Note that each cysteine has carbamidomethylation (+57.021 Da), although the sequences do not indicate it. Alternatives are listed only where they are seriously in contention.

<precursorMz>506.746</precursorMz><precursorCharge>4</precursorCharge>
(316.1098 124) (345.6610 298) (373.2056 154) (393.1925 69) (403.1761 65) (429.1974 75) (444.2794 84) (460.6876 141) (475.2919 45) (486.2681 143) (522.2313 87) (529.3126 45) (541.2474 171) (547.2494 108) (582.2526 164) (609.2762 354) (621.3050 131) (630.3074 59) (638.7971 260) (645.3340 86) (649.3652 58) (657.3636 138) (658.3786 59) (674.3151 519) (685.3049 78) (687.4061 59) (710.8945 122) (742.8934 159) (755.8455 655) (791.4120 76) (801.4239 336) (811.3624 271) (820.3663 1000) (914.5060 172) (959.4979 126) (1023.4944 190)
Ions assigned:
820.37	y13++
755.85	y12++
674.32	y11++
609.28	y15+++
345.66	y5++
811.36	y13-H2O++
638.80	y10++
582.25	y9++
460.69	y7++
547.25	y13+++
403.18	y6++
Hits:
* VVSVEYALKDDDERDDR, secure, 99%
Formula: C84H134N24O34
Theoretical neutral mass: 2022.9494 Da
Intensity explained: 57%
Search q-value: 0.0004

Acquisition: The sample under study is from Arabidopsis thaliana. The sample: strain: Col-0; time: 2.5 weeks growth; medium: soil, 16 hour photoperiod. Enzymatic digestion was performed using trypsin. Mass spectrometer: Q Exactive.